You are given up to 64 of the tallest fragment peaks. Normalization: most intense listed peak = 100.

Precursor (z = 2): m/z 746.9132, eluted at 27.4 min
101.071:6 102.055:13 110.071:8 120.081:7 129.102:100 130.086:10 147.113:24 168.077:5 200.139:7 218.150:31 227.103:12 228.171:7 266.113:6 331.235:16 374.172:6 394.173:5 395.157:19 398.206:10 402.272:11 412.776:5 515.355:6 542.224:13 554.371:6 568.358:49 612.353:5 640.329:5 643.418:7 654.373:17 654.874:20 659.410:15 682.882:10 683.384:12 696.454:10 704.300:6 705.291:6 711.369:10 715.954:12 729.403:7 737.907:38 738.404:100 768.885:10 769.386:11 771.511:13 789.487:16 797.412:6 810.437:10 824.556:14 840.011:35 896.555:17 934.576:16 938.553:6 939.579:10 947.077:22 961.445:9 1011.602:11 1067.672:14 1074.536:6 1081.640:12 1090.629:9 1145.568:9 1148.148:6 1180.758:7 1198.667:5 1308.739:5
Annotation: a1+ at 101.071; immonium E at 102.055; immonium F at 120.081; y1-H2O+ at 129.102; y1-NH3+ at 130.086; y1+ at 147.113; b2-H2O+ at 168.077; y2-H2O+ at 200.139; y2+ at 218.150; internal PE at 227.103; b3-NH3+ at 266.113; y3+ at 331.235; internal PEF at 374.172; b4-H2O+ at 394.173; b4-NH3+ at 395.157; y4+ at 402.272; y5+ at 515.355; b5-NH3+ at 542.224; y6+ at 643.418; y11++ at 654.373; y11++ isotope at 654.874; y12++ at 682.882; y12++ isotope at 683.384; b6-H2O+ at 704.300; b6-NH3+ at 705.291; parent-H2O++ at 737.907; parent-NH3++ at 738.404; y7+ at 771.511; y8+ at 934.576; b8-NH3+ at 961.445; b9-NH3+ at 1074.536; y9+ at 1081.640; b10-NH3+ at 1145.568
Top candidate: QGPEFYKQLALAK
Confidence: almost certain, 99%
Modified residues: none
Molecular formula: C70H109N17O19
Theoretical neutral mass: 1491.8086 Da
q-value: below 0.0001
Order not shown by the fragments: P3-E4
Likely co-fragmented peptide: GDVKPGDKIEAVETDGTETLTFLHIKDKKPARPK, charge 5, m/z 747.61; its peaks: y5+ at 568.358; y6+ at 696.454; b8+ at 797.412; y8+ at 939.579; y9+ at 1067.672; y10+ at 1180.758

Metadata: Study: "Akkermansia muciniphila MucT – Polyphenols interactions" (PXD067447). Sample from Akkermansia muciniphila ATCC BAA-835. Experimental condition: strain: MucT (ATCC BAA-835); material: cells; medium: basal medium; treatment: vehicle control; time: 21 h. Proteins were subjected to digestion with trypsin. Acquisition: HCD on Orbitrap Exploris 480.